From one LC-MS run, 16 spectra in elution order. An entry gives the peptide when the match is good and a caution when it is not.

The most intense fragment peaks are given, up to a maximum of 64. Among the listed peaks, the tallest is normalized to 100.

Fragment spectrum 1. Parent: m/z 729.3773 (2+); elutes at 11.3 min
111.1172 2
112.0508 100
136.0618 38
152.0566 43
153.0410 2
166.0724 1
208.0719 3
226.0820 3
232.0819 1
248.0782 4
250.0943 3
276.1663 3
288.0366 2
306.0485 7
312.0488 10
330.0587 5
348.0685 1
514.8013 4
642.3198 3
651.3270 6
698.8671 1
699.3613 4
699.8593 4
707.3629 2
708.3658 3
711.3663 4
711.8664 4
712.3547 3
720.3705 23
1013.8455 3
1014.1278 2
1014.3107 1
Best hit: none found

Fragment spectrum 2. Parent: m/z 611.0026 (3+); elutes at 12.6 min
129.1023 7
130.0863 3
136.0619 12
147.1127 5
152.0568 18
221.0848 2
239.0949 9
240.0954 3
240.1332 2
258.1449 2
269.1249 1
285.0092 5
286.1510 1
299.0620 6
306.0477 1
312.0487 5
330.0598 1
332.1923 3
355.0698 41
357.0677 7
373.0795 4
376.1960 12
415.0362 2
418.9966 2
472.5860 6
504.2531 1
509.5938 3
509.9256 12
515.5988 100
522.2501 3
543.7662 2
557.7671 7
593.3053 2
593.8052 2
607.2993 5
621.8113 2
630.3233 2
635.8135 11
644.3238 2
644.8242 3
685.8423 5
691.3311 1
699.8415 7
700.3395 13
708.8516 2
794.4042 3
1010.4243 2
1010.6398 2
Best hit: KGESLDAVATAAQSKVQK (tentative)
Assigned peaks: 147.1127 y1, 258.1449 b5^2, 621.8113 b13^2, 129.1023 y1-H2O, 130.0863 y1-NH3

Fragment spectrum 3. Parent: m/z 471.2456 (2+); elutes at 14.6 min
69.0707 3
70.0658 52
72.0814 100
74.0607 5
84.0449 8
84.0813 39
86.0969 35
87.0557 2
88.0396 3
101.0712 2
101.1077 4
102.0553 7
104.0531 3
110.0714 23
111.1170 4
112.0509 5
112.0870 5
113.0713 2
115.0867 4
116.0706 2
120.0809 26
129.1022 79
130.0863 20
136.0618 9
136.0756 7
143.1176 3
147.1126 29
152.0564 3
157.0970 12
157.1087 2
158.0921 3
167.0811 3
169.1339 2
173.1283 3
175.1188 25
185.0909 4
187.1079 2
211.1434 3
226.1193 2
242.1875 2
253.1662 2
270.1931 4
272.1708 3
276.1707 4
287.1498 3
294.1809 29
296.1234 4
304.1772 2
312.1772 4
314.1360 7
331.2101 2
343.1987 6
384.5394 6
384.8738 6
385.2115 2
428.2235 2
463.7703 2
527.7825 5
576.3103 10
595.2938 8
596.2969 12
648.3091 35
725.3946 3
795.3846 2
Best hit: unidentified

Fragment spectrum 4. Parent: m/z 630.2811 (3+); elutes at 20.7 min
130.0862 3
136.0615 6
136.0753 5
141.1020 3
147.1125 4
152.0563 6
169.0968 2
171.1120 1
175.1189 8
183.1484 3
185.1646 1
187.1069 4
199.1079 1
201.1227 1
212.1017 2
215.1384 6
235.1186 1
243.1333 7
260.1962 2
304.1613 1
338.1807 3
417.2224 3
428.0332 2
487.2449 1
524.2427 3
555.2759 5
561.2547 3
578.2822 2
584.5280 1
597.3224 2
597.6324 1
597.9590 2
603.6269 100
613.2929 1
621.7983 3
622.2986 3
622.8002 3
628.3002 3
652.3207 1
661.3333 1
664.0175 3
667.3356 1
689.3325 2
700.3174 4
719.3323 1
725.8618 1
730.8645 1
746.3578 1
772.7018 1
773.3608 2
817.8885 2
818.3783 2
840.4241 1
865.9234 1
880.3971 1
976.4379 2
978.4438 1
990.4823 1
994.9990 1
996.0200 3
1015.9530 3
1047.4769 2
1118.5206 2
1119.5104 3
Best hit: VERAEDFEAALGS[Phospho]CRR (tentative)
Assigned peaks: 175.1189 y1, 700.3174 b6, 976.4379 b8, 1047.4769 b9, 524.2427 b9^2, 1118.5206 b10, 201.1227 a2, 597.6324 precursor-H3PO4^3

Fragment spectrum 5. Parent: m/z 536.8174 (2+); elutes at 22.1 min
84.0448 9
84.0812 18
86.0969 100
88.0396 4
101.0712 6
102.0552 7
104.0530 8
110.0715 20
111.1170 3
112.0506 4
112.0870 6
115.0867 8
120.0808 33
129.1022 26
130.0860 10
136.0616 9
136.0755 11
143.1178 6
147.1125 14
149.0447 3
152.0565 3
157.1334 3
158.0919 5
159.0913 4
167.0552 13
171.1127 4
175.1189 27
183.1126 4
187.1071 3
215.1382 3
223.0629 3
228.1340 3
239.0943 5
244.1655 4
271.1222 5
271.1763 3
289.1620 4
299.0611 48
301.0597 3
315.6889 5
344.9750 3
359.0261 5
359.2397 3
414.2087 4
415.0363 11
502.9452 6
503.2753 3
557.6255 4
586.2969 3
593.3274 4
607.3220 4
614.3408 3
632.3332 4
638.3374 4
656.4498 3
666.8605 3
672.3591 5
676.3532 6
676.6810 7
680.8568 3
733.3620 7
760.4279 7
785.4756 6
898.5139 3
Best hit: MREALALLR (tentative)
Assigned peaks: 175.1189 y1, 656.4498 y6, 785.4756 y7, 672.3591 b6, 898.5139 b8, 158.0919 y1-NH3, 271.1763 y2-NH3, 271.1222 b2-NH3, 84.0448 E-H2O immonium, 86.0969 L/I immonium, 102.0552 E immonium, 104.0530 M immonium, 112.0870 R-NH3 immonium

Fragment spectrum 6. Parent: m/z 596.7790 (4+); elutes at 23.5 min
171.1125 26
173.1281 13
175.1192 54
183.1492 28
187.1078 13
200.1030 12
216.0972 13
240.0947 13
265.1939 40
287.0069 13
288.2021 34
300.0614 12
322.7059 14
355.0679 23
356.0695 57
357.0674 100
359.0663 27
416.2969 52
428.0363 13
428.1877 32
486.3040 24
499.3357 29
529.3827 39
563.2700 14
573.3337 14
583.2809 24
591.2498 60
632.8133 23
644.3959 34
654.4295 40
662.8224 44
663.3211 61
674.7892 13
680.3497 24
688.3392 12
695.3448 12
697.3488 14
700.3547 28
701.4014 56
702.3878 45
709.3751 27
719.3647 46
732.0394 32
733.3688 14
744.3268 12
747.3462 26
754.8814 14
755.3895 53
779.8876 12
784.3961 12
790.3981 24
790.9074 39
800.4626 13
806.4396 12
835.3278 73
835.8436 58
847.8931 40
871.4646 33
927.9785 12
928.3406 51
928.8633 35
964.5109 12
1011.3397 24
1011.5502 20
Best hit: none found

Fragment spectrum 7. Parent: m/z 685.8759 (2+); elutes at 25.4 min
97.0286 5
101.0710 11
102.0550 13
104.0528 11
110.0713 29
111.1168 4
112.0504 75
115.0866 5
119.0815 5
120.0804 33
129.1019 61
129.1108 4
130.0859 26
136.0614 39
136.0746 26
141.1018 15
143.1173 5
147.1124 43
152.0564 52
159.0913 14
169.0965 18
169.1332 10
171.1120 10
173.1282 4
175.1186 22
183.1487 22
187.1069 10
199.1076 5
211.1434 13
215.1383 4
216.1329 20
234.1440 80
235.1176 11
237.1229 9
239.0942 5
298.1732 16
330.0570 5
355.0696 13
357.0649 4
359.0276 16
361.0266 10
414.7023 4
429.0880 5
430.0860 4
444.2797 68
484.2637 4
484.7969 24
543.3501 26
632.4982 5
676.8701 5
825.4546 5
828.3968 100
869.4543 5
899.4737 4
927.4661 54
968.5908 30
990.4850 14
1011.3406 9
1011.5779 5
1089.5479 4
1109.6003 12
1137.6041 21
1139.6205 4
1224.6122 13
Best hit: no reliable match

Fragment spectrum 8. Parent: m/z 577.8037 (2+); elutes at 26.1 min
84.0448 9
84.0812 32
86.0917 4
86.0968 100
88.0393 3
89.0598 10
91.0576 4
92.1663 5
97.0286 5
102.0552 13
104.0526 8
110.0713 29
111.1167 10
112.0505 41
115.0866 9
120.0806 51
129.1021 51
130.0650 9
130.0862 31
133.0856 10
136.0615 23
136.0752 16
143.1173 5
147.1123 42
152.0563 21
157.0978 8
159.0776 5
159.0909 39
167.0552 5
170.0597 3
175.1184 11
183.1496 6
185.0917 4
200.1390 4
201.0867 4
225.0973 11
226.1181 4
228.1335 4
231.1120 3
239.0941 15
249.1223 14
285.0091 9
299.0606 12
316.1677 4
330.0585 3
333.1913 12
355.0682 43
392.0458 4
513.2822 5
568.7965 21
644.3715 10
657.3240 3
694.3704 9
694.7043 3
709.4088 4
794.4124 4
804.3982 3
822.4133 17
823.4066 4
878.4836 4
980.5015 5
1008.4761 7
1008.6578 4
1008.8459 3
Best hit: EFLREFWK (tentative)
Assigned peaks: 147.1123 y1, 333.1913 y2, 878.4836 y6, 513.2822 y7^2, 822.4133 b6, 129.1021 y1-H2O, 130.0862 y1-NH3, 316.1677 y2-NH3, 804.3982 b6-H2O, 102.0552 a1, 249.1223 a2, 794.4124 a6, 568.7965 precursor-H2O^2, 84.0448 E-H2O immonium, 84.0812 K-NH3 immonium, 86.0968 L/I immonium, 120.0806 F immonium, 159.0909 W immonium

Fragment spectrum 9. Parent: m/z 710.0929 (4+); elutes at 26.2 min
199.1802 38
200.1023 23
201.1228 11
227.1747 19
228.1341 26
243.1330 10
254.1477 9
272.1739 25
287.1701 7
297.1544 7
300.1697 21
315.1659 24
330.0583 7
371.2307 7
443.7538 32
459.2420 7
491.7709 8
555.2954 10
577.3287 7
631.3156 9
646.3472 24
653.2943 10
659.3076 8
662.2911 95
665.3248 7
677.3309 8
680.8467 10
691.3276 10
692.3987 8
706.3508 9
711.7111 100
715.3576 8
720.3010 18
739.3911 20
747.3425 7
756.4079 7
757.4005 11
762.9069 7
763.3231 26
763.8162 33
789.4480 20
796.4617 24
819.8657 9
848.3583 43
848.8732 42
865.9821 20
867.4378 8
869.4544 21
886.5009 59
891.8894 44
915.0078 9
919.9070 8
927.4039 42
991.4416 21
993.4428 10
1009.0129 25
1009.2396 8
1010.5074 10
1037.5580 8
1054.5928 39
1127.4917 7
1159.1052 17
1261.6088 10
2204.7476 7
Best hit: not identified

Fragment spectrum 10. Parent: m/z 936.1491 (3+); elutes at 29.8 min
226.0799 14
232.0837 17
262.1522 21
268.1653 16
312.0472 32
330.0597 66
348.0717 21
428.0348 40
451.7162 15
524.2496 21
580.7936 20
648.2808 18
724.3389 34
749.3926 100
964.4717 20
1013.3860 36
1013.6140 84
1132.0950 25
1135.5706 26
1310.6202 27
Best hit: ARFAYDPPAGLLVVSNGNNVNIFDSR (tentative)
Assigned peaks: 262.1522 y2, 524.2496 y4, 964.4717 y8, 1135.5706 y10, 724.3389 b6

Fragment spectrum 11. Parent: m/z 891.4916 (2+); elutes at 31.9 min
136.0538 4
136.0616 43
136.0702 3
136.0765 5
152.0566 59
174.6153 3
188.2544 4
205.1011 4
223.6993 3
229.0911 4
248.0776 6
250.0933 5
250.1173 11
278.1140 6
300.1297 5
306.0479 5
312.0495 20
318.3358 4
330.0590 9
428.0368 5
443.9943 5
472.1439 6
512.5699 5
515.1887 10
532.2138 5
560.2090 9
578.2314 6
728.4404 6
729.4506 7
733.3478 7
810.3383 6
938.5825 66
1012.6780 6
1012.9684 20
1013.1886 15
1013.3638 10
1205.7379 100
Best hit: NYNGGAPGLPLPVLFPR (tentative)
Assigned peaks: 728.4404 y6, 938.5825 y8, 1205.7379 y11, 278.1140 b2, 560.2090 b6-NH3, 250.1173 a2, 229.0911 internal NGG, 300.1297 internal NGGA, 136.0765 Y immonium

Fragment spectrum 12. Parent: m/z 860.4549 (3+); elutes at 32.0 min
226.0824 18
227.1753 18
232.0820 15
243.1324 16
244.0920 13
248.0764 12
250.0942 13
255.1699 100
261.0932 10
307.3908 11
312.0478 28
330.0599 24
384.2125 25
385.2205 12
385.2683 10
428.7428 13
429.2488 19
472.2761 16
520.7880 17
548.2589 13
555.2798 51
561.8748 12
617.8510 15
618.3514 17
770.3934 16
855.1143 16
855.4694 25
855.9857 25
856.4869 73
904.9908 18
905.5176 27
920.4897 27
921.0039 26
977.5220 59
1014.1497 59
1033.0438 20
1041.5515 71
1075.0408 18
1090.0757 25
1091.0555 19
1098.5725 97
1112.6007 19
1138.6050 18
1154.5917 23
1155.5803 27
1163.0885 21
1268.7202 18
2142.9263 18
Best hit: INQAQARERGTEITLEIDPATPR (speculative)
Assigned peaks: 385.2205 y7^2, 1112.6007 y10, 977.5220 y17^2, 555.2798 b5, 1154.5917 b21^2

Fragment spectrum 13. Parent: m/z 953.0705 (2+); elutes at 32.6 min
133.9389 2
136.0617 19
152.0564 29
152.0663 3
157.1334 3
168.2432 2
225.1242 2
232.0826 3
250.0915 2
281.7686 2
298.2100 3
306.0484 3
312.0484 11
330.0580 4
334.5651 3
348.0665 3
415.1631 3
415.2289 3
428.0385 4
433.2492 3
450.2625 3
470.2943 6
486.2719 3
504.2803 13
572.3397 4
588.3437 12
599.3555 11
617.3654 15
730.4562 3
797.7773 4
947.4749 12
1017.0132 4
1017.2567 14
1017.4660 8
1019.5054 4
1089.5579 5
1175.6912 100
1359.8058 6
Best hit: LFTAIAIPPQIGQGLLPR (tentative)
Assigned peaks: 1175.6912 y11, 588.3437 y11^2, 1359.8058 y13, 433.2492 b4, 617.3654 b6, 730.4562 b7, 415.2289 b4-H2O, 599.3555 b6-H2O, 298.2100 internal IAI

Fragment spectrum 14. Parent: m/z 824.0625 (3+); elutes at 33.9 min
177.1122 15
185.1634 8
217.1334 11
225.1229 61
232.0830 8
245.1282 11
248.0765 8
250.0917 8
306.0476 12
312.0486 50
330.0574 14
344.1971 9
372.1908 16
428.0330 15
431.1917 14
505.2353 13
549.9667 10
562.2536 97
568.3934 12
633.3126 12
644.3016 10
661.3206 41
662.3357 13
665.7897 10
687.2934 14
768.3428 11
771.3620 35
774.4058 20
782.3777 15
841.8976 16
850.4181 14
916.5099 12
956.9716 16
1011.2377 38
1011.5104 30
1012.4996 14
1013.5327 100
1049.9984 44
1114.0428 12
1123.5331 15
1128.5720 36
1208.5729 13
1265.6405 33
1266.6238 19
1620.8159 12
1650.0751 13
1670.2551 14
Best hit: unidentified

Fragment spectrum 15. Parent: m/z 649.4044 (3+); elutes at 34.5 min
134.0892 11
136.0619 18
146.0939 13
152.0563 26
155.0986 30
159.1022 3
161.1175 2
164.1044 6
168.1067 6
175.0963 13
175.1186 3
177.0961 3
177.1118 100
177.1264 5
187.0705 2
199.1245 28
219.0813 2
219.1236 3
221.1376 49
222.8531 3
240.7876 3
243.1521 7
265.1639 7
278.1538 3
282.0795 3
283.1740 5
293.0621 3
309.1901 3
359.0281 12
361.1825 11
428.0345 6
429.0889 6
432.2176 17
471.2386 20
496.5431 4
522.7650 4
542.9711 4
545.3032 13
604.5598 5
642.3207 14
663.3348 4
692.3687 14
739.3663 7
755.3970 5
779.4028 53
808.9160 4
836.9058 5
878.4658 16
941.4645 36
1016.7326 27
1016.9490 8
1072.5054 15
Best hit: no peptide assigned

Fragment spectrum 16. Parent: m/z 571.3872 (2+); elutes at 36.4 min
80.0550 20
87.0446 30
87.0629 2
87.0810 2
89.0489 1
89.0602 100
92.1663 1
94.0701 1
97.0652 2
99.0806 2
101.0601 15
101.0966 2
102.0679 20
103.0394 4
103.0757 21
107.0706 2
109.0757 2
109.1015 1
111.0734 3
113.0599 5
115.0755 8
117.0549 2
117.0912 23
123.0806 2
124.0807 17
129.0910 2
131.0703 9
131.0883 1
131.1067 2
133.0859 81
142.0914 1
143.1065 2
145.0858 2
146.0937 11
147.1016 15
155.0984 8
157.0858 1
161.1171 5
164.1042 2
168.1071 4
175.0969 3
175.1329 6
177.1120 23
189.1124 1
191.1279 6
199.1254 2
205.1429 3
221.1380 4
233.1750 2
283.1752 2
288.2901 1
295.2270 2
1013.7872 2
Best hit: unknown

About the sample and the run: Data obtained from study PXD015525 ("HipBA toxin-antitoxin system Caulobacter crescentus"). The sample comes from Caulobacter vibrioides NA1000. The sample: strain: NA1000; material: cells; genotype: wild type; time: exponential phase; medium: PYE; extract: SCX fraction, IMAC phosphopeptide enrichment. Cleaved with trypsin. Run on Q Exactive, fragmented with HCD.